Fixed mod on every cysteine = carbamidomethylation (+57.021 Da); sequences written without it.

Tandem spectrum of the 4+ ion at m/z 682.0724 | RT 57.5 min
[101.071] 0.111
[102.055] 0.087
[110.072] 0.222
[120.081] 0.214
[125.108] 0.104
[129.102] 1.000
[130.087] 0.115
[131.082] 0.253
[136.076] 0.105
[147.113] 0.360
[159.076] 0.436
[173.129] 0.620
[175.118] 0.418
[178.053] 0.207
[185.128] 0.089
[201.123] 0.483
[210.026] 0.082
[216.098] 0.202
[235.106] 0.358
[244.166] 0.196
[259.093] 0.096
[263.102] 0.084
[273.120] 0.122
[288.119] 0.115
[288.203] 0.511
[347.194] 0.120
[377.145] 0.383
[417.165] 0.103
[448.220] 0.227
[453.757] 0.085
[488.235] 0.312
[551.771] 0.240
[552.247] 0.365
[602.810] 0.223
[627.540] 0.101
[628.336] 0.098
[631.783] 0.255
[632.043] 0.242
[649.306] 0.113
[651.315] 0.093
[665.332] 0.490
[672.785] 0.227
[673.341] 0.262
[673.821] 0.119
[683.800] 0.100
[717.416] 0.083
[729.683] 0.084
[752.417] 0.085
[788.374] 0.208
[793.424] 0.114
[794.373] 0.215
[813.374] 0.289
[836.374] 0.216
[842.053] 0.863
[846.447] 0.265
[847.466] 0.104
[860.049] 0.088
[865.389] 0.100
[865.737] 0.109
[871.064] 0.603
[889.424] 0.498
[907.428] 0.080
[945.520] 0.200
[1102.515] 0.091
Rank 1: LSSGNEENKKEEDNDEIKIGTSCK picked at isotope +1 0.85
PTMs: only the fixed ones
Bond coverage: 7 of 23
Order not fixed by the main ion series: S3-E16, G20-C23
Fragment assignments: 102.06 immonium E; 129.10 y1-H2O; 130.09 y1-NH3; 147.11 y1; 173.13 a2; 201.12 b2; 377.15 y3-NH3; 453.76 y8 2+; 552.25 y5; 665.33 y6; 793.42 y7; 842.05 y22 3+; 860.05 b23 3+; 871.06 y23 3+
Likely interfering peptide: SAEEVEEIKAEK, charge 2, m/z 681.34; its peaks: 159.08 b2; 288.12 b3; 347.19 y3; 717.42 y6; 945.52 y8

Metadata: Derived from Homo sapiens. Conditions of this sample: strain: primary erythroid progenitor (CFU-E) cells; material: whole cell lysate; clinical group: healthy donor; treatment: unstimulated, growth factor deprived; method: label-free LC-MS/MS, Q Exactive. Enzyme: trypsin. Ion dissociation was performed by HCD.